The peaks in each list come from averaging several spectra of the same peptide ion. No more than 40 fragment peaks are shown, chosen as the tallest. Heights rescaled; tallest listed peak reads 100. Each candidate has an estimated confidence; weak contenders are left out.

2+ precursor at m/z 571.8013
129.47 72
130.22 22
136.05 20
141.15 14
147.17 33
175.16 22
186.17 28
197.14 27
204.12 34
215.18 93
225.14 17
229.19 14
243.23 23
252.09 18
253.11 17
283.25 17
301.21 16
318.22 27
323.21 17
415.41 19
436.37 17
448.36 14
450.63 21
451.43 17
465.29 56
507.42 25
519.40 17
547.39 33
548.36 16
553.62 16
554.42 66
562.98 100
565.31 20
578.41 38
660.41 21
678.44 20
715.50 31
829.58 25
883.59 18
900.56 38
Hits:
1) ELANHIFNGK (prob. 99%)
Mods: none | Elemental formula: C51H79N15O15 | Share of listed intensity explained: 63% | Residues whose order the peaks leave open: none
Fragment ions: 562.98 (precursor-H2O²⁺) | 215.18 (a2) | 465.29 (y4) | 578.41 (y5) | 900.56 (y8) | 204.12 (y2) | 147.17 (y1) | 547.39 (b5-H2O) | 715.50 (y6) | 186.17 (y2-H2O) | 318.22 (y3) | 829.58 (y7) | 507.42 (y9²⁺) | 243.23 (b2) | 660.41 (b6-H2O) | 678.44 (b6) | 565.31 (b5) | 415.41 (y7²⁺) | 225.14 (b2-H2O) | 283.25 (b5²⁺) | 301.21 (y3-NH3) | 448.36 (y4-NH3)

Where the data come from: Sample source (organism): Zea mays. The fragments were produced by HCD. Fragment m/z values are accurate only to about 0.5.